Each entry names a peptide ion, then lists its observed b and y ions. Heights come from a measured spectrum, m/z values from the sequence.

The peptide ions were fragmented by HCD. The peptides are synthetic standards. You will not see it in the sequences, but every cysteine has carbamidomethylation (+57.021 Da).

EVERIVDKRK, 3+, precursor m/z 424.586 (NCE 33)
'431.309' '1.00' y3
'546.336' '0.86' y4
'522.320' '0.76' y8^2
'303.214' '0.57' y2
'147.113' '0.31' y1
'563.322' '0.31' b9^2
'571.854' '0.30' y9^2
'457.798' '0.20' y7^2
'216.158' '0.19' y3^2

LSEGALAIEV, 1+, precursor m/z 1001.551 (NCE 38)
'458.225' '1.00' b5
'201.123' '0.39' b2
'387.187' '0.25' b4
'571.309' '0.18' b6
'642.346' '0.17' b7
'330.166' '0.14' b3
'247.129' '0.05' y2
'118.086' '0.03' y1

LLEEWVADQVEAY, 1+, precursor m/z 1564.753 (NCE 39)
'227.175' '1.00' b2
'356.218' '0.60' b3
'485.261' '0.49' b4
'671.340' '0.24' b5
'770.408' '0.15' b6
'182.081' '0.09' y1
'382.161' '0.04' y3
'253.118' '0.03' y2
'841.445' '0.03' b7
'956.472' '0.01' b8

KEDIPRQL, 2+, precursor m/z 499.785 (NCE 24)
'870.468' '1.00' y7
'513.314' '0.68' y4
'741.425' '0.64' y6
'626.398' '0.40' y5
'373.172' '0.27' b3
'486.256' '0.24' b4
'258.145' '0.10' b2
'434.238' '0.08' b7^2
'739.410' '0.03' b6
'132.102' '0.02' y1

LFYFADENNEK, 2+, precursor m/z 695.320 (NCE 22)
'1129.480' '1.00' y9
'261.160' '0.98' b2
'966.416' '0.75' y8
'819.348' '0.74' y7
'565.243' '0.58' y9^2
'424.223' '0.45' b3
'748.311' '0.38' y6
'633.284' '0.11' y5
'638.778' '0.10' y10^2
'571.292' '0.09' b4
'642.329' '0.08' b5
'504.241' '0.07' y4
'1276.548' '0.06' y10
'390.198' '0.03' y3
'757.356' '0.03' b6
'147.113' '0.03' y1
'483.712' '0.03' y8^2
'276.155' '0.02' y2
'1243.527' '0.01' b10
'886.398' '0.01' b7
'1000.441' '0.01' b8
'1114.484' '0.01' b9
'410.178' '0.01' y7^2

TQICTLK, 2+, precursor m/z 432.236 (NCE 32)
'634.359' '1.00' y5
'230.114' '0.52' b2
'521.275' '0.46' y4
'147.113' '0.24' y1
'361.245' '0.22' y3
'260.197' '0.14' y2
'762.418' '0.12' y6
'343.198' '0.02' b3
'381.713' '0.02' y6^2

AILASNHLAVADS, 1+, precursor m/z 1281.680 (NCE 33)
'707.383' '1.00' b7
'891.505' '0.75' b9
'820.468' '0.65' b8
'990.573' '0.31' b10
'298.213' '0.18' b3
'712.362' '0.12' y7
'369.250' '0.11' b4
'1061.610' '0.10' b11
'185.128' '0.10' b2
'1176.637' '0.07' b12
'570.325' '0.05' b6
'984.474' '0.04' y10
'456.282' '0.04' b5

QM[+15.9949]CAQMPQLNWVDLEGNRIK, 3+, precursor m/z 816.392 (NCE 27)
'841.455' '1.00' y14^2
'906.975' '0.43' y15^2
'1086.538' '0.25' y18^2
'944.516' '0.17' y8
'971.004' '0.16' y16^2
'1043.584' '0.12' y9
'1006.523' '0.11' y17^2
'147.113' '0.09' y1
'276.101' '0.07' b2
'829.489' '0.07' y7
'1343.707' '0.07' y11
'766.268' '0.07' b6
'260.197' '0.06' y2
'728.899' '0.06' y12^2
'587.362' '0.05' y5
'672.357' '0.05' y11^2
'615.336' '0.05' y10^2
'522.296' '0.04' y9^2
'1229.664' '0.04' y10
'415.248' '0.04' y7^2
'507.169' '0.04' b4

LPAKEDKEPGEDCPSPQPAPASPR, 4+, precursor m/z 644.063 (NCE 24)
'827.375' '1.00' b15^2
'695.383' '0.97' y7
'527.294' '0.92' y5
'939.931' '0.56' b17^2
'348.195' '0.27' y7^2
'264.150' '0.21' y5^2
'460.751' '0.20' y9^2
'735.332' '0.17' b13^2
'626.956' '0.15' b17^3
'551.919' '0.11' b15^3
'659.307' '0.09' b18^3
'682.986' '0.07' b19^3
'584.270' '0.06' b16^3
'920.495' '0.05' y9
'1023.975' '0.05' b19^2
'598.331' '0.05' y6
'875.901' '0.03' b16^2
'823.442' '0.02' y8
'430.241' '0.02' y4
'783.859' '0.02' b14^2
'490.557' '0.01' b13^3
'911.483' '0.01' b8
'655.317' '0.01' b12^2
'456.245' '0.01' b8^2
'211.144' '0.01' b2
'690.322' '0.01' y13^2
'654.346' '0.01' b6
'359.204' '0.01' y3
'282.181' '0.01' b3
'410.276' '0.01' b4
'597.804' '0.01' b11^2
'1309.627' '0.01' b12
'522.908' '0.01' b14^3
'782.441' '0.01' b7
'272.172' '0.01' y2
'299.669' '0.01' y6^2
'539.319' '0.01' b5
'552.793' '0.01' y11^2
'1194.600' '0.01' b11
'1469.658' '0.01' b13

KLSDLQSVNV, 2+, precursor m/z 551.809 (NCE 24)
'871.488' '1.00' b8
'232.129' '0.78' y2
'685.388' '0.29' b6
'985.531' '0.28' b9
'772.420' '0.22' b7
'493.269' '0.14' b9^2
'118.086' '0.10' y1
'557.329' '0.10' b5
'418.230' '0.07' y4
'386.714' '0.06' b7^2
'546.288' '0.05' y5
'436.248' '0.04' b8^2
'444.245' '0.04' b4
'331.198' '0.04' y3
'343.198' '0.04' b6^2
'329.218' '0.03' b3
'242.186' '0.03' b2
'861.431' '0.01' y8
'659.372' '0.01' y6